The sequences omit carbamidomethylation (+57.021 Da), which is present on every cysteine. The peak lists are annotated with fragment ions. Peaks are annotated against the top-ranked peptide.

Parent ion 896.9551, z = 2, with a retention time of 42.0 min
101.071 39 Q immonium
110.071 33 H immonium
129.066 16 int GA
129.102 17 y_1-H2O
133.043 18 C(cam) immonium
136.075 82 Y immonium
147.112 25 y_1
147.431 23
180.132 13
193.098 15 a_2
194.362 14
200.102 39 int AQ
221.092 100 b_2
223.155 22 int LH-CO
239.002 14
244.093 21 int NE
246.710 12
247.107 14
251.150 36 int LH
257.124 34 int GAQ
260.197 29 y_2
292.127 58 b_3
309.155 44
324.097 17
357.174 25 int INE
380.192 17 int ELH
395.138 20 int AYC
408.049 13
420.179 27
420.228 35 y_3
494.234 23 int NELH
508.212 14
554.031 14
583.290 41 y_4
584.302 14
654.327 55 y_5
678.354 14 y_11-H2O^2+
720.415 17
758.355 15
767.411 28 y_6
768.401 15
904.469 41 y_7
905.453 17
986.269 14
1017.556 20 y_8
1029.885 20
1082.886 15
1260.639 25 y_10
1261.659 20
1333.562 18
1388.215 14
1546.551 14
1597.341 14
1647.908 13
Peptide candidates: {"YGAQINELHLAYCLK": "firm"}
Modified residues: only the fixed ones | Theoretical neutral mass: 1791.8978 Da | Intensity explained: 68% | Bonds covered: 11 of 14 | Measured neutral mass: 1791.896 Da | Order taken from the database: Y1-G2, Q4-I5, N6-E7

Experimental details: Conditions of this sample: run type: standard. Dissociation method: HCD. Sample: chemically synthesised peptides.